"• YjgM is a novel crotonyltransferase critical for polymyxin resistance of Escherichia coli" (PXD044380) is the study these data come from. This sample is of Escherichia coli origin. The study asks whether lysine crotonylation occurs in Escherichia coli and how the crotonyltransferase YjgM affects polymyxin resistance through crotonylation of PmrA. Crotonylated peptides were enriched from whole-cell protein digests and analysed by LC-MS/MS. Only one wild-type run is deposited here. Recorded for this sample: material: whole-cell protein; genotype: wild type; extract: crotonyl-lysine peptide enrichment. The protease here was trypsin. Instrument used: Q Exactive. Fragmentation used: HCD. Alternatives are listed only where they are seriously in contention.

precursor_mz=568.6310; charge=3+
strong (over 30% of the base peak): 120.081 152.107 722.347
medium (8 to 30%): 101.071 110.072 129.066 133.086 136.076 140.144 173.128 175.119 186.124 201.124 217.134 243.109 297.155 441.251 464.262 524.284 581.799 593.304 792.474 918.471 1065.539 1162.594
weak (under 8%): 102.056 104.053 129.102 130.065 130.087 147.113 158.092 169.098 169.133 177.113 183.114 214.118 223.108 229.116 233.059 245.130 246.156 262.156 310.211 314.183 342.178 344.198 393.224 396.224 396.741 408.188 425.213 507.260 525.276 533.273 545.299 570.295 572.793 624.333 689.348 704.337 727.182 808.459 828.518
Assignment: GANVTVPFK[+68.0262]EEAFAR
Estimated probability: 99%
Modified residues: crotonylation on K9 | Error: +1.9 ppm | Bond coverage: 12 of 14 | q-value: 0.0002 | Protein match: Shikimate dehydrogenase (NADP(+)) (aroE, Q8X8F9)
Interpreted peaks:
175.119 → y1
246.156 → y2
393.224 → y3
464.262 → y4
593.304 → y5
297.155 → y5²⁺
722.347 → y6
918.471 → y7
1065.539 → y8
533.273 → y8²⁺
1162.594 → y9
581.799 → y9²⁺
129.066 → b2
243.109 → b3
342.178 → b4
158.092 → y1-NH3
704.337 → y6-H2O
572.793 → y9-H2O²⁺
425.213 → b5-H2O
524.284 → b6-H2O
101.071 → a2
314.183 → a4
173.128 → internal VT-CO
183.114 → internal VT-H2O
186.124 → internal NV-CO
201.124 → internal VT
214.118 → internal NV
217.134 → internal PF-CO
245.130 → internal PF
344.198 → internal FK[+68.0262]
441.251 → internal PFK[+68.0262]
570.295 → internal PFK[+68.0262]E
102.056 → imm. E
120.081 → imm. F